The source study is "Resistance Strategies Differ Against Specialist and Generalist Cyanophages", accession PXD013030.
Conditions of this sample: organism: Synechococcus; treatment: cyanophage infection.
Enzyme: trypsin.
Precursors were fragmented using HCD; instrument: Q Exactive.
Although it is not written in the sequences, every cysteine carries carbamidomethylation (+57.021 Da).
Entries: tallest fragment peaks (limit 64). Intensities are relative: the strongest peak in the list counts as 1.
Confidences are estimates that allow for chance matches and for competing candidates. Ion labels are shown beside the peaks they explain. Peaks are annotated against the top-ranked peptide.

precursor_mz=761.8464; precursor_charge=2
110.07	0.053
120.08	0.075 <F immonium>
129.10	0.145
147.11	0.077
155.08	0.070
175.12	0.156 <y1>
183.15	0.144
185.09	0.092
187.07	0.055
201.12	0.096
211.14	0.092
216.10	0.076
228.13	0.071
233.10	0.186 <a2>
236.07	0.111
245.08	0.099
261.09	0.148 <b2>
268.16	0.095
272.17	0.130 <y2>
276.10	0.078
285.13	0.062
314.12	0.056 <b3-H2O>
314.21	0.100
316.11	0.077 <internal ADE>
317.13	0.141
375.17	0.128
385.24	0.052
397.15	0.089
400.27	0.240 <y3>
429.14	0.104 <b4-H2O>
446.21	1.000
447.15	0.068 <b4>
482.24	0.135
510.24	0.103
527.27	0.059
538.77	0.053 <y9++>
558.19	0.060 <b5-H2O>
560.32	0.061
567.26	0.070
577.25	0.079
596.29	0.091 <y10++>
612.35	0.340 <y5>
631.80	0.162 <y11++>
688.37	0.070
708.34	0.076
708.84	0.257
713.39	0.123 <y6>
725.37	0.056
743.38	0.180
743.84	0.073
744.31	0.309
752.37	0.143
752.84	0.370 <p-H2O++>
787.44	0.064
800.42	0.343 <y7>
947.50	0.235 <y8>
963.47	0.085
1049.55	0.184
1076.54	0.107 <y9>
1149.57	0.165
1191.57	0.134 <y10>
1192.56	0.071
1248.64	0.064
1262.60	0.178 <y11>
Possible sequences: {"EMADEFSTPDKPR": 0.99}
Mods: none; Calculated monoisotopic mass: 1521.6770 Da; Mass error: +0.8 ppm; Explained intensity: 40%; Neutral mass: 1521.678 Da; Order taken from the database: E1-M2, P9-D10